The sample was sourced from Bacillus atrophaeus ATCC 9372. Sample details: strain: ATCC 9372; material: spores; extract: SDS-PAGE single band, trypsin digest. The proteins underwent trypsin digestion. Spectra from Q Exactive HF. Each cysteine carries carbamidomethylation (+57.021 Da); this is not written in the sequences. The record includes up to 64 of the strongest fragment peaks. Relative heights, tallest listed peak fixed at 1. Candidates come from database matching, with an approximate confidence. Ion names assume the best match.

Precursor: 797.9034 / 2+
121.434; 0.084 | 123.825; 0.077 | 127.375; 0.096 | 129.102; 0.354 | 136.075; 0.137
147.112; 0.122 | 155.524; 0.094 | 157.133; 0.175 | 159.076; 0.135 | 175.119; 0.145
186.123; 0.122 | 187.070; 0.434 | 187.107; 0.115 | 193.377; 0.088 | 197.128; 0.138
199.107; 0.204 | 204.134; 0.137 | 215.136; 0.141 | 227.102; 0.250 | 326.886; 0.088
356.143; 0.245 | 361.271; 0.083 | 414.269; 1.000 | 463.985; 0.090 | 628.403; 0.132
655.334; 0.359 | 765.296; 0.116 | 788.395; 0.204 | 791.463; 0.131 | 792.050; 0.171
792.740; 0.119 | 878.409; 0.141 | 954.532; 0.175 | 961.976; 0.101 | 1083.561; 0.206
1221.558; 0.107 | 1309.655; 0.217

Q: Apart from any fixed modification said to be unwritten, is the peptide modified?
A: Negative.

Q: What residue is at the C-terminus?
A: K = lysine.

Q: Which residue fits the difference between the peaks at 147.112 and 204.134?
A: The spacing of 57.022 matches glycine (G), whose residue mass is 57.021.

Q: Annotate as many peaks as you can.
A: 147.112 is y1 | 204.134 is y2 | 414.269 is y4 | 628.403 is y6 | 791.463 is y7 | 954.532 is y8 | 1083.561 is y9 | 1309.655 is y11 | 655.334 is y11^2 | 187.070 is b2 | 129.102 is y1-H2O | 186.123 is y2-H2O | 187.107 is y2-NH3 | 159.076 is a2 | 197.128 is internal VP | 199.107 is internal PE-CO | 215.136 is internal TI | 227.102 is internal PE | 356.143 is internal PEE | 136.075 is imm Y

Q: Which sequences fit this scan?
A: GEVPEEYYTIPLGK
Reliability: 0.99

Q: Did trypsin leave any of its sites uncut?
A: No.

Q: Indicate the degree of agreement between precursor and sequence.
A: m/z (calc) = 797.9036; error = -0.2 ppm.

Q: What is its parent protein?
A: Acetoin dehydrogenase E1 component TPP-dependent subunit beta (BATR1942_01645, A0ABM5LTX2), residues 194 to 207.